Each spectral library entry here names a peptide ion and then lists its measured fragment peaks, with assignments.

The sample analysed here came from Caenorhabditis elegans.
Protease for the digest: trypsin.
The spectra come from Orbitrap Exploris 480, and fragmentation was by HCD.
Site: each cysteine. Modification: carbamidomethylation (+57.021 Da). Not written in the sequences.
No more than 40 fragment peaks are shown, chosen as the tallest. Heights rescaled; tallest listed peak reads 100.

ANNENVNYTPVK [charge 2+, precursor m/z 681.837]
120.080	100	?
129.066	5	?
141.065	7	?
147.112	10	y1
157.060	7	?
162.090	12	?
169.060	8	b2-17
175.071	9	?
186.086	17	b2
189.102	5	?
207.112	45	?
217.096	21	?
226.081	7	?
235.106	27	?
244.091	15	?
283.103	7	b3-17
300.129	5	b3
304.128	19	?
343.232	39	y3
391.162	6	?
429.169	5	b4
444.280	13	y4
463.225	10	?
520.244	55	?
526.183	6	b5-17
546.152	9	?
607.348	7	y5
721.384	26	y6
809.200	25	?
820.448	12	y7
866.224	56	?
934.499	28	y8
953.256	45	?
1040.286	37	?
1063.537	13	y9
1109.296	6	?
1127.320	60	?
1177.587	13	y10
1214.348	27	?
1302.588	8	?
Chance of being right: 0.99

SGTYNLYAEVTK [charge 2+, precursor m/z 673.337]
120.080	15	?
129.102	23	y1-18
130.086	10	y1-17
136.075	65	imm(Y)
145.060	9	b2
147.112	27	y1
175.118	17	?
199.180	14	?
200.102	16	?
200.138	13	int NL-28
216.043	13	?
218.112	9	a3
228.098	21	b3-18
228.134	14	int NL
237.121	22	?
246.108	39	b3
248.159	36	y2
278.113	15	int YN
347.227	16	y3
363.166	21	?
364.152	13	?
381.173	9	?
460.177	10	?
476.269	17	y4
488.174	10	?
506.183	18	b5-17
547.306	39	y5
591.279	13	?
592.298	19	y10-18^2
636.297	10	b6
664.826	10	?
671.351	12	?
710.367	100	y6
823.452	42	y7
918.476	13	?
937.492	80	y8
1031.568	9	?
1100.557	34	y9
1117.572	12	?
1118.581	12	?
Chance of being right: 0.99